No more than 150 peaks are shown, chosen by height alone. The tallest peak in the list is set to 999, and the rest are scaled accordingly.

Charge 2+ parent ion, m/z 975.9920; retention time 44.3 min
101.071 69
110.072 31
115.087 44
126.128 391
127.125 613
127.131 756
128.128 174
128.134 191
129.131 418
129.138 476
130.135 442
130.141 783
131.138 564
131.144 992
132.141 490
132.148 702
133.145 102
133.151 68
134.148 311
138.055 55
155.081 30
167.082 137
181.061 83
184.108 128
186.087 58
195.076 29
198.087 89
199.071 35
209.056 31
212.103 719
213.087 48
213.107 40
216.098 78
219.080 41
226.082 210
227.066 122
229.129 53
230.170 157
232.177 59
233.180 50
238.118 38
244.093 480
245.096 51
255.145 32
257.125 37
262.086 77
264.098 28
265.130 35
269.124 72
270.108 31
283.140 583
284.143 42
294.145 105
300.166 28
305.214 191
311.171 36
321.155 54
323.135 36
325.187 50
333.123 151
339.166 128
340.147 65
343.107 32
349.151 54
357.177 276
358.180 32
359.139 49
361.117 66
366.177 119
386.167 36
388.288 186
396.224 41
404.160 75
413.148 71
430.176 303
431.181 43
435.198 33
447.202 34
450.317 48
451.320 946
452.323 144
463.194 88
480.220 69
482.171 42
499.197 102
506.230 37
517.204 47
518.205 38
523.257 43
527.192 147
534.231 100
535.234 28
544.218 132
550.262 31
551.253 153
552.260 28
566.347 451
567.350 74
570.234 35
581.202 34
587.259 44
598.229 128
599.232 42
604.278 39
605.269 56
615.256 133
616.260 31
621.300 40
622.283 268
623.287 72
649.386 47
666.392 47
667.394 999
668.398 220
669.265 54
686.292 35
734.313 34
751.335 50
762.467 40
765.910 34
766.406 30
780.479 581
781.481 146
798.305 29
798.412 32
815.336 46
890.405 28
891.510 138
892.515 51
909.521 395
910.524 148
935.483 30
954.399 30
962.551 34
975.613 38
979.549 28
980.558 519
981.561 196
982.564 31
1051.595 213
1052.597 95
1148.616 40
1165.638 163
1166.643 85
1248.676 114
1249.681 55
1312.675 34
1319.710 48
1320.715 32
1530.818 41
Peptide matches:
- QDLPNAM[+15.9949]NAAEITDK[+304.2071] 99%
Mods: oxidation on M7 and a TMTpro tag on K15 | Elemental formula: C75[13C]7H136N20[15N]2O30S | Precursor mass error: +0.3 ppm | Explained intensity: 82% | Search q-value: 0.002
Marked peaks: 451.320 y1 +K[+304.2071], 566.347 y2 +D, 667.394 y3 +T, 780.479 y4 +I, 909.521 y5 +E, 980.558 y6 +A, 1051.595 y7 +A, 1165.638 y8 +N, 1312.675 y9 +M[+15.9949], 244.093 b2 +QD, 357.177 b3 +L, 649.386 y3-18, 762.467 y4-18, 891.510 y5-18, 962.551 y6-18, 1148.616 y8-17, 1248.676 y9-64, 1319.710 y10-64, 226.082 b2-18, 227.066 b2-17, 339.166 b3-18, 340.147 b3-17, 550.262 b5-18, 621.300 b6-18, 622.283 b6-17, 954.399 b9-17, 101.071 a1, 216.098 a2, 184.108 int PN-28, 186.087 int NA, 212.103 int PN, 219.080 int AM[+15.9949], 257.125 int NAA, 262.086 int M[+15.9949]N, 283.140 int PNA, 325.187 int LPN, 333.123 int NAM[+15.9949], 386.167 int NAAE, 396.224 int LPNA, 404.160 int AM[+15.9949]NA, 430.176 int PNAM[+15.9949], 544.218 int PNAM[+15.9949]N, 615.256 int PNAM[+15.9949]NA, 305.214 tag ion, 126.128 tag reporter, 127.125 tag reporter, 127.131 tag reporter, 128.128 tag reporter, 128.134 tag reporter, 129.131 tag reporter, 129.138 tag reporter, 130.135 tag reporter, 130.141 tag reporter, 131.138 tag reporter, 131.144 tag reporter, 132.141 tag reporter, 132.148 tag reporter, 133.145 tag reporter, 133.151 tag reporter, 134.148 tag reporter, 213.107 int PN isotope, 245.096 b2 isotope, 284.143 int PNA isotope, 358.180 b3 isotope, 431.181 int PNAM[+15.9949] isotope, 452.323 y1 isotope, 567.350 y2 isotope, 616.260 int PNAM[+15.9949]NA isotope, 623.287 b6-17 isotope, 668.398 y3 isotope, 781.481 y4 isotope, 892.515 y5-18 isotope, 910.524 y5 isotope, 981.561 y6 isotope, 982.564 y6 2nd isotope, 1052.597 y7 isotope, 1166.643 y8 isotope, 1249.681 y9-64 isotope, 1320.715 y10-64 isotope

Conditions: The sample was prepared from Homo sapiens. Experimental condition: strain: PC3; fraction: 18. Peptides were generated by digestion with trypsin. The peptide ions were fragmented by HCD; the mass spectrometer was Q Exactive.